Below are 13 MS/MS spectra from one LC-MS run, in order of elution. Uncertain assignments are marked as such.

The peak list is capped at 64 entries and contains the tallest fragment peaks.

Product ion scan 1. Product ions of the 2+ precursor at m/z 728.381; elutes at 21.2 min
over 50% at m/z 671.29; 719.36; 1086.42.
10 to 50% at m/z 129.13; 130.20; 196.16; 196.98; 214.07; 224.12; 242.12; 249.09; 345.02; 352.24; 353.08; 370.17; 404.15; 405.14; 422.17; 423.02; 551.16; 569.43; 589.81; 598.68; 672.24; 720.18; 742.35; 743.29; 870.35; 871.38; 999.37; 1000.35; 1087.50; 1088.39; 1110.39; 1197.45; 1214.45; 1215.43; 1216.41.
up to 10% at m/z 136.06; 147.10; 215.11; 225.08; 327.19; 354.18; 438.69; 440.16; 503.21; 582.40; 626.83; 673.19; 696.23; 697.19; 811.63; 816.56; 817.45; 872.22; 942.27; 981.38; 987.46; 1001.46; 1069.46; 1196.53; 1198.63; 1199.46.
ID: QLQSEQAPAVAARS, 0.99
Modifications: none; Explained intensity: 61%; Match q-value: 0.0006; Order not shown by the fragments: Q1-L2, P8-A9, A11-S14
Assigned peaks: 214.07 (a2), 224.12 (b2-18), 242.12 (b2), 352.24 (b3-18), 353.08 (b3-17), 354.18 (b3-17+i), 370.17 (b3), 404.15 (y4), 440.16 (b4-17), 503.21 (y5), 671.29 (y7), 672.24 (y7+i), 696.23 (b6-18), 719.36 (parent-18(2+)), 742.35 (y8), 743.29 (y8+i), 870.35 (y9), 981.38 (y10-18), 999.37 (y10), 1000.35 (y10+i), 1069.46 (y11-17), 1086.42 (y11), 1087.50 (y11+i), 1196.53 (y12-18), 1214.45 (y12), 1215.43 (y12+i)

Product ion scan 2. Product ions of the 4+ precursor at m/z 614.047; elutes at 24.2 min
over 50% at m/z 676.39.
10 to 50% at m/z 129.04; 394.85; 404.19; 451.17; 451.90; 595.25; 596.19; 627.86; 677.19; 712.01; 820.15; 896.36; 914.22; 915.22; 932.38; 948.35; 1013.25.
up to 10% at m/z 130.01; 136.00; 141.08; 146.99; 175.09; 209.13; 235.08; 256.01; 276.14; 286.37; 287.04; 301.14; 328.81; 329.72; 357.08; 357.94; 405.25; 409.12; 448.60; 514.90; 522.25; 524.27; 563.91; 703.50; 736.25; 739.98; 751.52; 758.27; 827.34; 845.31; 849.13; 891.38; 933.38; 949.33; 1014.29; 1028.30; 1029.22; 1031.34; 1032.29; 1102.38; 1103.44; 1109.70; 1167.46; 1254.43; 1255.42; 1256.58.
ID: DSALHAYSSVAPPEHATAEDTRK, 0.99
Modifications: none; Explained intensity: 55%; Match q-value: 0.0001; Order not shown by the fragments: D1-H5, P13-E14, A16-D20, T21-R22
Assigned peaks: 129.04 (y1-18), 136.00 (immonium Y), 146.99 (y1), 175.09 (a2), 256.01 (b3-18), 404.19 (y3), 405.25 (y3+i), 451.17 (y12(3+)), 524.27 (b5), 595.25 (b6), 627.86 (y11(2+)), 676.39 (y12(2+)), 712.01 (y13(2+)), 758.27 (b7), 827.34 (b8-18), 845.31 (b8), 891.38 (y8), 932.38 (b9), 933.38 (b9+i), 1028.30 (y9), 1029.22 (y9+i), 1031.34 (b10), 1032.29 (b10+i), 1102.38 (b11), 1103.44 (b11+i), 1254.43 (y11), 1255.42 (y11+i)

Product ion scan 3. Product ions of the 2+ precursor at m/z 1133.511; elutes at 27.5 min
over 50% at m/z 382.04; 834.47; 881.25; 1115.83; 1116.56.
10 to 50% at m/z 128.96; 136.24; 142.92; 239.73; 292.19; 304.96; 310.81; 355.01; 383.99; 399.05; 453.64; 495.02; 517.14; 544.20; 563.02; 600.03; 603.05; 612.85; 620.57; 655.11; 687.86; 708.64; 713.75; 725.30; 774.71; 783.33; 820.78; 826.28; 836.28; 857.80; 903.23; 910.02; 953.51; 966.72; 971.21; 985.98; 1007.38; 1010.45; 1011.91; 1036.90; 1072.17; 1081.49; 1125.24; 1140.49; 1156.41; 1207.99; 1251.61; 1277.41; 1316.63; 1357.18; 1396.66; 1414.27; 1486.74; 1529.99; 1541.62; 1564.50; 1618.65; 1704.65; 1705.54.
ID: QQAAYYGQSLGQTQSHNQEQ, 0.90
Modifications: none; Explained intensity: 20%; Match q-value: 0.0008; Order not shown by the fragments: Q1-A4, G7-L10, G11-Q12, Q14-S15, H16-Q20
Assigned peaks: 128.96 (y1-18), 136.24 (immonium Y), 382.04 (b4-17), 399.05 (b4), 544.20 (b5-18), 655.11 (y5), 725.30 (b6), 971.21 (y8), 1156.41 (y10), 1251.61 (y11-18), 1396.66 (b13), 1541.62 (y14), 1704.65 (y15)

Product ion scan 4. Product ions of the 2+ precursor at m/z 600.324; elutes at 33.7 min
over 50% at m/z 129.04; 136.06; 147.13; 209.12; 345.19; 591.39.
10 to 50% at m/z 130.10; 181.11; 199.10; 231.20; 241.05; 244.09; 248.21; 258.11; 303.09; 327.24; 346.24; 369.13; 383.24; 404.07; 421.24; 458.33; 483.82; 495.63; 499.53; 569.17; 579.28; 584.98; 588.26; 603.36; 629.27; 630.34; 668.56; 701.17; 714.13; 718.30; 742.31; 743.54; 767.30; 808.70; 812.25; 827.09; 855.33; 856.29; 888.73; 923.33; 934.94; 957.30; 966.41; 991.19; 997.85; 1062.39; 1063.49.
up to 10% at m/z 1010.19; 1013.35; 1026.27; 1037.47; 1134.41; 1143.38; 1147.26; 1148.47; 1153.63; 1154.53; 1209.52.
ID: HAGSEFLLPTK, 0.99
Modifications: none; Explained intensity: 37%; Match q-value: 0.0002; Order not shown by the fragments: H1-A2, G3-F6
Assigned peaks: 129.04 (y1-18), 147.13 (y1), 181.11 (a2), 209.12 (b2), 231.20 (y2-17), 248.21 (y2), 327.24 (y3-18), 345.19 (y3), 458.33 (y4), 591.39 (parent-18(2+)), 629.27 (b6), 630.34 (b6+i), 742.31 (b7), 855.33 (b8)

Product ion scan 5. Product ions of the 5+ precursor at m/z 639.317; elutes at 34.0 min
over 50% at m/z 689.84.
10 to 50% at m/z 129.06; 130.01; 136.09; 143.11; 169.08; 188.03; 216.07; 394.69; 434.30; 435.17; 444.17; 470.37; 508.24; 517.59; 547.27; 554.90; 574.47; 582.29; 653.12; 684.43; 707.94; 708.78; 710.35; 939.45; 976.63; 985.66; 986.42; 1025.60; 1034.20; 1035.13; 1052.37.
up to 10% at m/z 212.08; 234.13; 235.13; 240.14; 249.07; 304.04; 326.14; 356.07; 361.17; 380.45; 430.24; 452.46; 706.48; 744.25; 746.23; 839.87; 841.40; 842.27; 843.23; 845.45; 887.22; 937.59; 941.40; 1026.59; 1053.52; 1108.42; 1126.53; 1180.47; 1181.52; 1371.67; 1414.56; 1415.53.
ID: NTASQKEQAPAPPNNTEPHQLNDYLMRK, 0.90
Modifications: none; Explained intensity: 54%; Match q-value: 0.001; Order not shown by the fragments: N1-T2, A3-E7, A9-A11, P13-E17, P18-H19, N22-D23, M26-K28
Assigned peaks: 129.06 (y1-18), 136.09 (immonium Y), 188.03 (a2), 216.07 (b2), 356.07 (b4-18 or y5(2+)), 380.45 (b7(2+)), 434.30 (y3), 444.17 (b8(2+)), 470.37 (y7(2+)), 547.27 (y4), 689.84 (y17(3+)), 707.94 (y11(2+)), 710.35 (y5), 887.22 (b8), 939.45 (y7), 941.40 (b9-17), 976.63 (y16-18(2+)), 985.66 (y16(2+)), 1034.20 (y17(2+)), 1052.37 (y8), 1053.52 (y8+i), 1108.42 (b11-18), 1126.53 (b11), 1180.47 (y9), 1414.56 (y11), 1415.53 (y11+i)

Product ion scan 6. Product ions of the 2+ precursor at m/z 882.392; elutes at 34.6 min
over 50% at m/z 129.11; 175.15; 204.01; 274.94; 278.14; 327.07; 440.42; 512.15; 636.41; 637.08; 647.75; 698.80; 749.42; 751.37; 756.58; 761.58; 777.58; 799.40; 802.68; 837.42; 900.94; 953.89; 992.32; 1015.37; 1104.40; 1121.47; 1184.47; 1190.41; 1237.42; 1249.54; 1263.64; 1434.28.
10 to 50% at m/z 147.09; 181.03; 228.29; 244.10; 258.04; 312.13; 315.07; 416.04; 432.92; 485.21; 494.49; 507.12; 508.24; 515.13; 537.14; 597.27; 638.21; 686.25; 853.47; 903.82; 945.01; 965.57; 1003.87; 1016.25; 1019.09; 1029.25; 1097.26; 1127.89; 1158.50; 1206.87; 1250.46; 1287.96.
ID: LSEGQQEENLENDMK, 0.99
Modifications: none; Explained intensity: 25%; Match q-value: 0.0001; Order not shown by the fragments: L1-Q5, E8-N9, N12-D13
Assigned peaks: 129.11 (y1-18), 147.09 (y1), 278.14 (y2), 312.13 (b3-18), 507.12 (y4), 515.13 (b5), 636.41 (y5), 749.42 (y6), 992.32 (y8), 1015.37 (b9), 1016.25 (b9+i), 1121.47 (y9), 1249.54 (y10), 1250.46 (y10+i)

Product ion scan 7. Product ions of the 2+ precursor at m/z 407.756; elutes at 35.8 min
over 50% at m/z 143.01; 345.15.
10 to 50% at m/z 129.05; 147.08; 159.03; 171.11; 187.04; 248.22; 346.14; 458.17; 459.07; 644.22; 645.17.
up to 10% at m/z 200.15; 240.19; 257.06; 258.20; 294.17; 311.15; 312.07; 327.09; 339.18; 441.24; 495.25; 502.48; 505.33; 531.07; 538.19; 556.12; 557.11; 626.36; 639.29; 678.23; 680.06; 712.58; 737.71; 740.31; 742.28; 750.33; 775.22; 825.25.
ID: GLSVLPTK, 0.99
Modifications: none; Explained intensity: 68%; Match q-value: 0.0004; Order not shown by the fragments: G1-L2, S3-V4
Assigned peaks: 129.05 (y1-18), 143.01 (a2), 147.08 (y1), 171.11 (b2), 240.19 (b3-18), 248.22 (y2), 327.09 (y3-18), 339.18 (b4-18), 345.15 (y3), 441.24 (y4-17), 458.17 (y4), 644.22 (y6)

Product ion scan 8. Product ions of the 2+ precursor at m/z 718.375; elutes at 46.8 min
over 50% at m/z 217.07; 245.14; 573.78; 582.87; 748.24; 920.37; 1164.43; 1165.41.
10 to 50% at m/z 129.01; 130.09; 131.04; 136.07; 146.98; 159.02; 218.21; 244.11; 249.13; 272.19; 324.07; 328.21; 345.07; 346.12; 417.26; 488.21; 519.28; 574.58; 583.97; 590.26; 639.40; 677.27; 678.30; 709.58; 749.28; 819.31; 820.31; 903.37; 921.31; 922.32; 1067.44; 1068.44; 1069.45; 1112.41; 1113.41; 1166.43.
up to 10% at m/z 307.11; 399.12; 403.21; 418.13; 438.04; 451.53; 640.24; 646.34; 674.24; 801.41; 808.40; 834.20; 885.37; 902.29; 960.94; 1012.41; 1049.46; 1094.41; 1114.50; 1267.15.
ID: SALPFTAASASSTPK, 0.99
Modifications: none; Explained intensity: 62%; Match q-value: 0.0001; Order not shown by the fragments: S1-A2, T13-P14
Assigned peaks: 129.01 (y1-18), 131.04 (a2), 146.98 (y1), 159.02 (b2), 244.11 (y2 or a3), 272.19 (b3), 328.21 (y3-17), 345.07 (y3), 488.21 (a5), 519.28 (y5), 582.87 (y12(2+)), 590.26 (y6), 639.40 (y13(2+)), 677.27 (y7), 678.30 (y7+i), 709.58 (parent-18(2+)), 748.24 (y8), 749.28 (y8+i), 801.41 (y9-18), 819.31 (y9), 820.31 (y9+i), 902.29 (y10-18), 903.37 (y10-17), 920.37 (y10), 921.31 (y10+i), 1049.46 (y11-18), 1067.44 (y11), 1068.44 (y11+i), 1164.43 (y12), 1165.41 (y12+i)

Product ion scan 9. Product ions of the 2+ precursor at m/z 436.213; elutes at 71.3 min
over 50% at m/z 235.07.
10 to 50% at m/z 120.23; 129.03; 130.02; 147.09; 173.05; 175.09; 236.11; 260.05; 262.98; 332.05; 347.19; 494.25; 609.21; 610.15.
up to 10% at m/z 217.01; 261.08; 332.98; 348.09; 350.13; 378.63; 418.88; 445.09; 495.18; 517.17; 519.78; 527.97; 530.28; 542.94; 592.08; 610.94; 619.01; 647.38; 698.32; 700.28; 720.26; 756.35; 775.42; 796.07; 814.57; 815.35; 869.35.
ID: DFDFSLK, 0.99
Modifications: none; Explained intensity: 60%; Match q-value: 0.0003; Order not shown by the fragments: none
Assigned peaks: 120.23 (immonium F), 129.03 (y1-18), 147.09 (y1), 235.07 (a2), 260.05 (y2), 262.98 (b2), 347.19 (y3), 350.13 (a3), 378.63 (y6(2+)), 494.25 (y4), 592.08 (y5-17), 609.21 (y5)

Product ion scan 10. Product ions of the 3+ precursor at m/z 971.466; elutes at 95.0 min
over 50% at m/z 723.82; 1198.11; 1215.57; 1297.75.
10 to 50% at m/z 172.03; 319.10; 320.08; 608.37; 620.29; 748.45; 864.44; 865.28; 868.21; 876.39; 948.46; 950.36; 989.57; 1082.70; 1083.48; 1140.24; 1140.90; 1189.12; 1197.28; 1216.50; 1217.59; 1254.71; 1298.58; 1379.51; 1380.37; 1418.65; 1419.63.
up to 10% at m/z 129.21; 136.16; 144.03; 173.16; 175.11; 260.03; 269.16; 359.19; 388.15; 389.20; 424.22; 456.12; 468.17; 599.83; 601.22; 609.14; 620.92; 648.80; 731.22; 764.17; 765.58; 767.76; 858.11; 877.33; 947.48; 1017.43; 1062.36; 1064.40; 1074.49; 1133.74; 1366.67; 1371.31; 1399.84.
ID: NGFSLDDGELRSYQDPGNAQFLEAIR, 0.50; alternatively NGFSLDDGEIRSYQDPGNAQFLEAIR, 0.50
Assigned peaks for the leading candidate: 136.16 (immonium Y), 144.03 (a2), 172.03 (b2), 175.11 (y1), 319.10 (b3), 359.19 (y3), 388.15 (b4-18), 468.17 (b9(2+)), 601.22 (y5), 608.37 (y11(2+)), 731.22 (b7-18), 748.45 (y6), 876.39 (y7), 877.33 (y7+i), 947.48 (y8), 989.57 (y17(2+)), 1082.70 (y19(2+)), 1140.24 (y20(2+)), 1215.57 (y11), 1216.50 (y11+i), 1297.75 (y23(2+)), 1371.31 (y24(2+)), 1399.84 (y25(2+))

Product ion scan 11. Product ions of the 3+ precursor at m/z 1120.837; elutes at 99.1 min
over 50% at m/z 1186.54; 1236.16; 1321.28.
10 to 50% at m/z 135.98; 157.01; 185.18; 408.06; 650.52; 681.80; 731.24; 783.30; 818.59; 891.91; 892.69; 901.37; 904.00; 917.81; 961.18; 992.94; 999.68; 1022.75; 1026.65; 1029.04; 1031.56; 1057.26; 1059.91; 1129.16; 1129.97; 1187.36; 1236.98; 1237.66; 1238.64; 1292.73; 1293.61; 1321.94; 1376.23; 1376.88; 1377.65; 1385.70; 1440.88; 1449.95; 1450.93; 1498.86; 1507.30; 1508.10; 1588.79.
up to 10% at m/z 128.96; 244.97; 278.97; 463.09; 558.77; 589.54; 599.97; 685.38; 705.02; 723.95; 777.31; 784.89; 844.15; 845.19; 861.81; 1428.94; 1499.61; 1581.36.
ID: ALYDEQGIVDEETDTLSQDRNWEEYWR, 0.90
Modifications: none; Explained intensity: 44%; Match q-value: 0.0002; Order not shown by the fragments: A1-L2, E5-Q6, E11-D14, T15-L16, S17-R27
Assigned peaks: 135.98 (immonium Y), 157.01 (y1-18 or a2), 185.18 (b2), 463.09 (b4), 777.31 (b7), 784.89 (y11(2+)), 891.91 (y13(2+)), 1129.16 (y17(2+)), 1186.54 (y18(2+)), 1236.16 (y19(2+)), 1292.73 (y20(2+)), 1321.28 (y21(2+)), 1376.23 (y22-18(2+)), 1440.88 (y23-18(2+)), 1449.95 (y23(2+)), 1507.30 (y24(2+)), 1588.79 (y25(2+))

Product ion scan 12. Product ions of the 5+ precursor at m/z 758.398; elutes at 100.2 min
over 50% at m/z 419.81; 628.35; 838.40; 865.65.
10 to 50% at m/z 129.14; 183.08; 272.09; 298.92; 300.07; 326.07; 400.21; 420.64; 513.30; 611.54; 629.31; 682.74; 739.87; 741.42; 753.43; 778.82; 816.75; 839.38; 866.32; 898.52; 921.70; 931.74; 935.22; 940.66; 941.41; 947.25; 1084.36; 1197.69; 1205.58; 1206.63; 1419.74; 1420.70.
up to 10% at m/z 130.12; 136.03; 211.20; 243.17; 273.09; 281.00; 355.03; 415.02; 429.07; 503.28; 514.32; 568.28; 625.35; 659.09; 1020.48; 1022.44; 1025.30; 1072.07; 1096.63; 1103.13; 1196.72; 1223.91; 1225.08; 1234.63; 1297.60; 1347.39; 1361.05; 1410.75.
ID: [+42.0106]-SGLKPETEHNNNNIEEEVRTLFVSGLPIDIKPR, 0.99
Modifications: acetylation on the N-terminus; Explained intensity: 53%; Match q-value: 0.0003; Order not shown by the fragments: S1-N10, N13-L21, S24-L26
Assigned peaks: 272.09 (y2), 400.21 (y3), 419.81 (y7(2+)), 513.30 (y4), 514.32 (y4+i), 568.28 (b10(2+)), 625.35 (b11(2+)), 628.35 (y5), 629.31 (y5+i), 682.74 (b12(2+)), 741.42 (y6), 778.82 (b20(3+) or y14(2+)), 816.75 (b21(3+)), 838.40 (y7), 839.38 (y7+i), 865.65 (b22(3+)), 866.32 (b8-18), 898.52 (b23(3+)), 1205.58 (b32(3+)), 1223.91 (b21(2+)), 1297.60 (b22(2+)), 1347.39 (b23(2+))

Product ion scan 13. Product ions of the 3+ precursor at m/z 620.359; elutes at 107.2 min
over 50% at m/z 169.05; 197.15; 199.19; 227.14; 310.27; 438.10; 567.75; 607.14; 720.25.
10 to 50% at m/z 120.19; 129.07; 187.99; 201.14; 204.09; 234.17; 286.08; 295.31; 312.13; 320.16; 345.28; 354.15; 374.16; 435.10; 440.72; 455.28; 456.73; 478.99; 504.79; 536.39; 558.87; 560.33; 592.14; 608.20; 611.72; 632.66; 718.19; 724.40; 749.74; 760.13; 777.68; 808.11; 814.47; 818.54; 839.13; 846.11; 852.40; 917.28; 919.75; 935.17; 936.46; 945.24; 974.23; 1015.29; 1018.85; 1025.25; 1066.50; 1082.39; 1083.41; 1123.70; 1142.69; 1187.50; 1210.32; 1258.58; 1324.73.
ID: LLLPVLQFSQIQASSSK, 0.99
Modifications: none; Explained intensity: 31%; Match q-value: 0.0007; Order not shown by the fragments: L3-V5, S9-Q10, A13-S15, S16-K17
Assigned peaks: 120.19 (immonium F), 129.07 (y1-18), 199.19 (a2), 227.14 (b2), 234.17 (y2), 312.13 (a3), 478.99 (y5), 536.39 (b5), 607.14 (y6), 720.25 (y7), 777.68 (b7), 935.17 (y9), 1082.39 (y10), 1083.41 (y10+i), 1210.32 (y11)

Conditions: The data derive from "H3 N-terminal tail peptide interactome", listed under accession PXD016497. Sample from Xenopus laevis. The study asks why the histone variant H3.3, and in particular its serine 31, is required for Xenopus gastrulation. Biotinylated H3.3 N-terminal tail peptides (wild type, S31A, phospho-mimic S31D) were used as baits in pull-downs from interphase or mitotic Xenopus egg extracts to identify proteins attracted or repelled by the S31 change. Sample conditions: material: egg extract; extract: biotinylated H3.3 N-terminal tail peptide pull-down, streptavidin beads. Enzyme used for proteolysis: trypsin. Acquisition details: instrument Orbitrap Fusion, fragmentation HCD. The fragment scans are low resolution (about ±0.5 m/z).